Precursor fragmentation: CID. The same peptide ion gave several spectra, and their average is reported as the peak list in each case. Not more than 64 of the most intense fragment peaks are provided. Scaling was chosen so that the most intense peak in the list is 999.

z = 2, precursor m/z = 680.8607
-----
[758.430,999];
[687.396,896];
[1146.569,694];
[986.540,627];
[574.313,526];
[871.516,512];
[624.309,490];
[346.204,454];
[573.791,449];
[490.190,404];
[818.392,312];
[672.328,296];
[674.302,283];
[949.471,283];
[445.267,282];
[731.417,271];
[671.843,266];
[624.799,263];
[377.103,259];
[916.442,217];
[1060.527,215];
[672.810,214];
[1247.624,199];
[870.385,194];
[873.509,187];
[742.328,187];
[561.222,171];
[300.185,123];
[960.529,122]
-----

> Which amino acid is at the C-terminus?
K = lysine.

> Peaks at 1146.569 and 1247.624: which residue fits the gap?
Here the gap is 101.055, a match for threonine (T) with its residue mass of 101.048.

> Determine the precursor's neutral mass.
1359.707 Da [(m/z − 1.00728) × 2].

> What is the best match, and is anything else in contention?
ITC[Carbamidomethyl]DLALEVAQK
Reliability: very high

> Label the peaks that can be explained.
346.204  y3 +AQK
445.267  y4 +V
574.313  y5 +E
687.396  y6 +L
758.430  y7 +A
871.516  y8 +L
986.540  y9 +D
1146.569  y10 +C[Carbamidomethyl]
573.791  y10++
1247.624  y11 +T
624.309  y11++
490.190  b4
674.302  b6 +LA
916.442  b8 +LE
671.843  precursor-H2O++
377.103  int TC[Carbamidomethyl]D

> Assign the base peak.
The ion at m/z 758.430 is y7, corresponding to the last 7 residues (ALEVAQK), charge 1+.

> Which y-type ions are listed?
y3, y4, y5, y6, y7, y8, y9, y10 and y11.